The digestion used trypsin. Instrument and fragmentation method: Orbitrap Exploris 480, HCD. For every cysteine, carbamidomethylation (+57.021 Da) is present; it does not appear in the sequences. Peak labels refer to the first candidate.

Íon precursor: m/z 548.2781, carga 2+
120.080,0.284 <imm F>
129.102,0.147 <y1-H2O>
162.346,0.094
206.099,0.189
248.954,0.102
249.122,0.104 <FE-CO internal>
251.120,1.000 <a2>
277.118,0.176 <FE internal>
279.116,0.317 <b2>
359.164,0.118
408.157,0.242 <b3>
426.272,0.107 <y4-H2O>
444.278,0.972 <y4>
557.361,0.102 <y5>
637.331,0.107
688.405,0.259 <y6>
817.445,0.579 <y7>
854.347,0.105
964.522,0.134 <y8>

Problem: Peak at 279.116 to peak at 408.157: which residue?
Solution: Subtraction gives 129.041, which matches the residue mass of glutamate (E) (129.043).

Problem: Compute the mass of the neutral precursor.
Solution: Neutral mass: 1094.542 Da; formula: (m/z − 1.00728) × 2.

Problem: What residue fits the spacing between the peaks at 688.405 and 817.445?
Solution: Delta = 129.040; match: glutamate (E) (residue mass 129.043).

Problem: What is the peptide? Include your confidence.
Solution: MFEMIPSLK
Confidence in the match: 0.90
Could also be: none

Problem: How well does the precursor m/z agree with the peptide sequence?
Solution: From the calculated m/z, 548.2825, an error of -8.0 ppm follows.